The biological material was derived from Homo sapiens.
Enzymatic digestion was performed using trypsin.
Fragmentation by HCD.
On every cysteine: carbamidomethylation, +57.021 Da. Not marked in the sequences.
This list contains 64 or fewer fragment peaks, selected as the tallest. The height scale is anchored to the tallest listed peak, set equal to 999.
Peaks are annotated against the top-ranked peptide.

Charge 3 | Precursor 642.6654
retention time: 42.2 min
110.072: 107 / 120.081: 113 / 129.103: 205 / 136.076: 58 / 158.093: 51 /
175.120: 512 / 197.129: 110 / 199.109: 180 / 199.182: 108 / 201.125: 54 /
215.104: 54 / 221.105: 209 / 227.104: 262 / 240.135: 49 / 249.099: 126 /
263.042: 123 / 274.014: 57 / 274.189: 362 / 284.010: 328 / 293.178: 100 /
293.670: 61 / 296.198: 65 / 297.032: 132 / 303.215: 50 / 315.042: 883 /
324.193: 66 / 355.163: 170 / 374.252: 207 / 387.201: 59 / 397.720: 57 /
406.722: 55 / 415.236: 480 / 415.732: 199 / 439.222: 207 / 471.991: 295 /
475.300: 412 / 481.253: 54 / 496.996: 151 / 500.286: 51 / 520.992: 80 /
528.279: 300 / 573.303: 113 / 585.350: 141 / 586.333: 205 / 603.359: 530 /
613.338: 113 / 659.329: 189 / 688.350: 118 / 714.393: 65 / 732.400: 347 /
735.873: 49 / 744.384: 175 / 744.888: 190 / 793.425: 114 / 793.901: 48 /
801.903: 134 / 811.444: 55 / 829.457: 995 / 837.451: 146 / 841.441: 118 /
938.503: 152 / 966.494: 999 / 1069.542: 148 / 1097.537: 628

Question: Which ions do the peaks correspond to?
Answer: 175.120 [y1 +R] | 303.215 [y2 +K] | 374.252 [y3 +A] | 475.300 [y4 +T] | 603.359 [y5 +Q] | 732.400 [y6 +E] | 829.457 [y7 +P] | 415.236 [y7 2+] | 744.384 [y12 2+] | 801.903 [y13 2+ +D] | 324.193 [b3 +[-17.0265]-QLV] | 439.222 [b4 +D] | 837.451 [b7 +IRE] | 966.494 [b8 +E] | 1097.537 [b9 +M] | 158.093 [y1-NH3] | 585.350 [y5-H2O] | 586.333 [y5-NH3] | 293.178 [y5-H2O 2+] | 293.670 [y5-NH3 2+] | 714.393 [y6-H2O] | 811.444 [y7-H2O] | 406.722 [y7-NH3 2+] | 735.873 [y12-NH3 2+] | 197.129 [a2] | 296.198 [a3] | 938.503 [a8] | 1069.542 [a9] | 199.109 [PE-CO internal] | 215.104 [VD internal] | 227.104 [PE internal] | 355.163 [PEQ internal] | 528.279 [IREE internal] | 744.888 [y12 2+ 13C]

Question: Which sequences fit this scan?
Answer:
- [-17.0265]-QLVDIREEMPEQTAKR: 99%